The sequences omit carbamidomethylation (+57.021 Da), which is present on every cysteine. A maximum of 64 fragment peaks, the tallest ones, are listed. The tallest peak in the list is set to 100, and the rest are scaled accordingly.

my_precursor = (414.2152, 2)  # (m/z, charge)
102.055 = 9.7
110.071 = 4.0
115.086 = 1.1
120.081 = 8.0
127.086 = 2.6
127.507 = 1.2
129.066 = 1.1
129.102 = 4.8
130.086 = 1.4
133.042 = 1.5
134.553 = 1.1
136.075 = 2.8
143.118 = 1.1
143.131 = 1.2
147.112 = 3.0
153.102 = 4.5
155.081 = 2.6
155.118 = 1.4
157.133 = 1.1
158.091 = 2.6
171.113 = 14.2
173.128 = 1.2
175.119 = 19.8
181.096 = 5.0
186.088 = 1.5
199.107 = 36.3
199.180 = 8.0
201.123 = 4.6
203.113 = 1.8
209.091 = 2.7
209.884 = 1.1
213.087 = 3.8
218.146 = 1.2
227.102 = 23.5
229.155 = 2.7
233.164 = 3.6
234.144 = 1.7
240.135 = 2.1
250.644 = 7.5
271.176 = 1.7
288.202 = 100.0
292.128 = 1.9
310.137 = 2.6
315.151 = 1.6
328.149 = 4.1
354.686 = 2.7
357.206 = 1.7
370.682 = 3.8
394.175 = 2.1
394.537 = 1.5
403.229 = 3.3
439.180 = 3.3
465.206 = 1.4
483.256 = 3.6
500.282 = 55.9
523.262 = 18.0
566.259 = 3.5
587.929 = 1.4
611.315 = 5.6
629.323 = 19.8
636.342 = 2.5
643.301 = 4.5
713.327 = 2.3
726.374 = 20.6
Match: TPEPDIR - 99%
Modifications: none
Calculated monoisotopic mass: 826.4185 Da
Error: -3.2 ppm
Observed mass: 826.416 Da
Fragment annotation:
- imm. E, 102.055
- y1-NH3, 158.091
- a2, 171.113
- y1, 175.119
- b2-H2O, 181.096
- b2, 199.107
- internal-PE-H2O, 209.091
- internal-PD, 213.087
- internal-PE, 227.102
- y4++, 250.644
- y2-NH3, 271.176
- y2, 288.202
- b3-H2O, 310.137
- b3, 328.149
- y6-H2O++, 354.686
- y3, 403.229
- internal-PEPD, 439.180
- y4-NH3, 483.256
- y4, 500.282
- y5-H2O, 611.315
- y5, 629.323
- y6, 726.374

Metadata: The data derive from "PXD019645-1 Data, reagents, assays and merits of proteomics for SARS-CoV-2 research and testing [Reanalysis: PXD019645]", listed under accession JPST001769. The digesting enzyme was trypsin. Spectra were acquired on Orbitrap Fusion Lumos.